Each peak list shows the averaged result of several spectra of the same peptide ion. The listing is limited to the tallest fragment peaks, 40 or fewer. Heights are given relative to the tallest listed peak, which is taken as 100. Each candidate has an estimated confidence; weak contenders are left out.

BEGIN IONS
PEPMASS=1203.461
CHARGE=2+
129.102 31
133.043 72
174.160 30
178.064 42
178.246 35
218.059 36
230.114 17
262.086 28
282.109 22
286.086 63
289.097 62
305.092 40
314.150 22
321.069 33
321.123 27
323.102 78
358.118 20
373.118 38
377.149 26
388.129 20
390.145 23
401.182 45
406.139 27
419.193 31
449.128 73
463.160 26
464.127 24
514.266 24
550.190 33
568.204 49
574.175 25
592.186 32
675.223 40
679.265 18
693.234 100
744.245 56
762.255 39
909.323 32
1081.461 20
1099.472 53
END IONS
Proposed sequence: (ac)-TC(cam)C(cam)QTSFC(cam)GYPSFSISGTC(cam)GS (90%)
Mods: acetylation on the N-terminus, carbamidomethylation on C2, carbamidomethylation on C3, carbamidomethylation on C8 and carbamidomethylation on C19 | Share of listed intensity explained: 70% | Bond coverage: 6 of 20 | Protein match: Keratin-associated protein 1-5 (KRTAP1-5, Q9BYS1) | Protein positions: 2-22 | Species: Homo sapiens | Order taken from the database: T1-C3, S6-Y10, P11-I15, S16-T18, C19-S21
Ions assigned: imm. C(cam) (133.043), int C(cam)G (218.059), int QT (230.114), int TC(cam) (262.086), b2-18 (286.086), int C(cam)Q (289.097), y3-18 (305.092), int C(cam)C(cam) (321.069), y3 (323.102), int C(cam)QT (390.145), y4-18 (406.139), int PSFS (419.193), int C(cam)C(cam)Q (449.128), y5-18 (463.160), b3 (464.127), y6-18 (550.190), y6 (568.204), b4-18 (574.175), b4 (592.186), b5-18 (675.223), b5 (693.234), b6-18 (762.255), b7-18 (909.323), y11-18 (1081.461), y11 (1099.472)

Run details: Organism of origin: Homo sapiens. Fragmentation was carried out by HCD.